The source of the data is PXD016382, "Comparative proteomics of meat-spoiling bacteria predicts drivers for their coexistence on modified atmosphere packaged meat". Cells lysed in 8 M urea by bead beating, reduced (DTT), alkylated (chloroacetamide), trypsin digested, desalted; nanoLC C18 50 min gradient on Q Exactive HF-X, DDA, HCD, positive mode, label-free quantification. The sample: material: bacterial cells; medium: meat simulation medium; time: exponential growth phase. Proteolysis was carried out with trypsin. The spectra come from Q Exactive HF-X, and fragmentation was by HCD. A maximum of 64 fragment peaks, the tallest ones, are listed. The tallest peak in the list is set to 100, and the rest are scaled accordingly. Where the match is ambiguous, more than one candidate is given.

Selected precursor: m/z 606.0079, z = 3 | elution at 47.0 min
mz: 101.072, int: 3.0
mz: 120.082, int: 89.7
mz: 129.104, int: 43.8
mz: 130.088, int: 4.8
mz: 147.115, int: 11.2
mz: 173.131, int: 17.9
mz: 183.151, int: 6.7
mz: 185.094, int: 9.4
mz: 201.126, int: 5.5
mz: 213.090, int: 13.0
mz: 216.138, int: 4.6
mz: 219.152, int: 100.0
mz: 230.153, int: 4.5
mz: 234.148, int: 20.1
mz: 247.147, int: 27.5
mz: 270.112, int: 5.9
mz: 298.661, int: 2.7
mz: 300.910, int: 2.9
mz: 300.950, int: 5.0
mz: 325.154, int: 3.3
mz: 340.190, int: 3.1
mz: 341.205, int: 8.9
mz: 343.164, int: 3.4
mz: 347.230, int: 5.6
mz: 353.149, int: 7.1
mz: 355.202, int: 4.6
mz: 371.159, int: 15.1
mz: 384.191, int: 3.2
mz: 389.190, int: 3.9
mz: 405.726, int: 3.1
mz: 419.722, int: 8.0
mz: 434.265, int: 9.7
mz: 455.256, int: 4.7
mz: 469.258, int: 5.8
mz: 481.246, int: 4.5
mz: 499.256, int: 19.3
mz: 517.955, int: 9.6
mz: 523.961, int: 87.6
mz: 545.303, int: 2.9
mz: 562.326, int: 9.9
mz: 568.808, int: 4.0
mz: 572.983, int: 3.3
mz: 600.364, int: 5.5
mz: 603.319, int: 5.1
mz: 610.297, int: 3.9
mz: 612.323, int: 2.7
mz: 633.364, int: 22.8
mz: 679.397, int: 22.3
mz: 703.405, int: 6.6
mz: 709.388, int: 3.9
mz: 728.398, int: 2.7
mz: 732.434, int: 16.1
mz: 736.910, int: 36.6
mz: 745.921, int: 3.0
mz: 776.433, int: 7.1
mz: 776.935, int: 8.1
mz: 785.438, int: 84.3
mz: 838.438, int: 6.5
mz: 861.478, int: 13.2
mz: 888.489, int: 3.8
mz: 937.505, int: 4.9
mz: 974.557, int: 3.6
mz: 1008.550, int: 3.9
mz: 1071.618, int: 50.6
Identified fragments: 101.072: immonium Q, 120.082: immonium F, 129.104: y1-H2O, 130.088: y1-NH3, 147.115: y1, 173.131: int. SI-CO, 185.094: int. PD-CO, 201.126: int. SI, 213.090: int. PD, 216.138: y2-H2O, 219.152: a2, 230.153: int. TK, 234.148: y2, 247.147: b2, 270.112: int. PDG, 340.190: int. PIE, 347.230: y3, 371.159: int. PDGT, 434.265: y4, 499.256: int. PDGTK, 523.961: y15^3, 545.303: y5-NH3, 562.326: y5, 572.983: y16^3, 600.364: y11^2, 633.364: y6, 679.397: y13^2, 728.398: y14-NH3^2, 732.434: y7, 736.910: y14^2, 776.433: y15-H2O^2, 776.935: y15-H2O^2 iso1, 785.438: y15^2, 861.478: y8, 974.557: y9, 1071.618: y10
Top hit: VFPDGTKPIEVAQSISK
Probability: 0.99
Chemical formula: C82H134N20O26; Calculated mass: 1814.9778 Da; Precursor mass error: +13.2 ppm; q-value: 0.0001; Observed mass: 1815.002 Da; Residues whose order the peaks leave open: G5-T6